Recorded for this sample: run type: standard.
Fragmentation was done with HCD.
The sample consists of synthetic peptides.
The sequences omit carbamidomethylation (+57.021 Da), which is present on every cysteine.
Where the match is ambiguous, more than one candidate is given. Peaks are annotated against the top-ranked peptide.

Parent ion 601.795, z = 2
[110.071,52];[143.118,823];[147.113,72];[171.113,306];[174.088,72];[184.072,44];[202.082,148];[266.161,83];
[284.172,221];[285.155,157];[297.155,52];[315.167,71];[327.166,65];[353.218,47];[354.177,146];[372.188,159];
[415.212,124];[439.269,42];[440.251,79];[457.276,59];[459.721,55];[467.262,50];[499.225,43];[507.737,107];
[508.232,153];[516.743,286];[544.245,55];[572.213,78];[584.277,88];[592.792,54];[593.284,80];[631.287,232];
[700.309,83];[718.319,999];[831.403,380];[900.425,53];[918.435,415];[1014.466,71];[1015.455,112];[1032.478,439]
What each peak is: 147.113 (y1) | 284.172 (y2) | 415.212 (y3) | 631.287 (y5) | 718.319 (y6) | 831.403 (y7) | 918.435 (y8) | 459.721 (y8++) | 1032.478 (y9) | 516.743 (y9++) | 171.113 (b2) | 285.155 (b3) | 372.188 (b4) | 266.161 (y2-H2O) | 700.309 (y6-H2O) | 900.425 (y8-H2O) | 1014.466 (y9-H2O) | 1015.455 (y9-NH3) | 507.737 (y9-H2O++) | 508.232 (y9-NH3++) | 354.177 (b4-H2O) | 467.262 (b5-H2O) | 143.118 (a2) | 592.792 (parent-H2O++) | 593.284 (parent-NH3++) | 174.088 (int(NS-CO)) | 184.072 (int(NS-H2O)) | 202.082 (int(NS)) | 297.155 (int(INS-H2O)) | 315.167 (int(INS)) | 110.071 (immonium H)
Potential peptides:
  GINSLSSEMHK	0.99
Chemical formula: C49H83N15O18S; Cleavages seen: 8 of 10; Stretches of unproven order: G1-I2, S7-E8